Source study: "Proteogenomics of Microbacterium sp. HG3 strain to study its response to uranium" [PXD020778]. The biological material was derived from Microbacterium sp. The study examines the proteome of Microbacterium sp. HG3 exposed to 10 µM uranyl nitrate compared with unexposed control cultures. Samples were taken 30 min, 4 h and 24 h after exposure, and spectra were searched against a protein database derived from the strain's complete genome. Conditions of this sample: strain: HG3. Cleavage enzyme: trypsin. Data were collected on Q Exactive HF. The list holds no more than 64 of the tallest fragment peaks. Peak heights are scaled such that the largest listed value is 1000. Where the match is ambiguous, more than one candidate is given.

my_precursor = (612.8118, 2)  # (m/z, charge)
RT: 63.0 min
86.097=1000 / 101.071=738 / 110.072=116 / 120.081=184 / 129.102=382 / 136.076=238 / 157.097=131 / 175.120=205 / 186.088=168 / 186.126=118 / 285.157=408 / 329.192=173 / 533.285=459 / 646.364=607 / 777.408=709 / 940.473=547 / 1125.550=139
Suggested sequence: VGQYMIGFGPR
Match confidence: secure, 99%
Modifications: none
Molecular formula: C56H85N15O14S
Bond coverage: 8 of 10
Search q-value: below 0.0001
Order not shown by the fragments: G7-F8, G9-P10
Peak annotations: Imm-L/I (86.10), Imm-Q (101.07), Imm-F (120.08), a2+ (129.10), Imm-Y (136.08), b2+ (157.10), y1+ (175.12), int(GQ) (186.09), b3+ (285.16), y3+ (329.19), y5+ (533.29), y6+ (646.36), y7+ (777.41), y8+ (940.47), y10+ (1125.55)